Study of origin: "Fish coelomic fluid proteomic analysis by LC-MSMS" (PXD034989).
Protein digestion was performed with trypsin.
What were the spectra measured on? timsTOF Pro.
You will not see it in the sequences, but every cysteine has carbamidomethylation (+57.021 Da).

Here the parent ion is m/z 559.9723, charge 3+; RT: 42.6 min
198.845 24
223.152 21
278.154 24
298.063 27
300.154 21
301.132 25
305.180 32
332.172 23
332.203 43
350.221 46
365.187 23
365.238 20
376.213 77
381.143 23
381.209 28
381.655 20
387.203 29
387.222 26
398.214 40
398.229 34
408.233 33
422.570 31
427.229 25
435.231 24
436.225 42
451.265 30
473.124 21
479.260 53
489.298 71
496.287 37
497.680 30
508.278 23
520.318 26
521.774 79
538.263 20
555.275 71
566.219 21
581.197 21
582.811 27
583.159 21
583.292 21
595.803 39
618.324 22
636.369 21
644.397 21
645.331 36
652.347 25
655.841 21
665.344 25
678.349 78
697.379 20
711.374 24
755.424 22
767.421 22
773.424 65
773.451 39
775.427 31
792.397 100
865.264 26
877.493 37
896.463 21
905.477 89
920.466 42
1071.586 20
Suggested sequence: HLVEQANLHFIATGK [firm]
Modifications: none
Formula: C76H120N22O21
Calculated mass: 1676.8998 Da
Error: -2.8 ppm
Explained intensity: 46%
Annotation: b7 (792.397); b8 (905.477); b9++ (521.774); b6 (678.349); y4 (376.213); y5 (489.298); y7 (773.424); b4 (479.260); b3 (350.221); b3-H2O (332.203); internal-ANLH (436.225); internal-LHF (398.214); y3 (305.180); a4 (451.265); y7++ (387.222); internal-QANL (427.229); y7-H2O (755.424); y6 (636.369); a2 (223.152); y12-H2O++ (655.841); y10 (1071.586)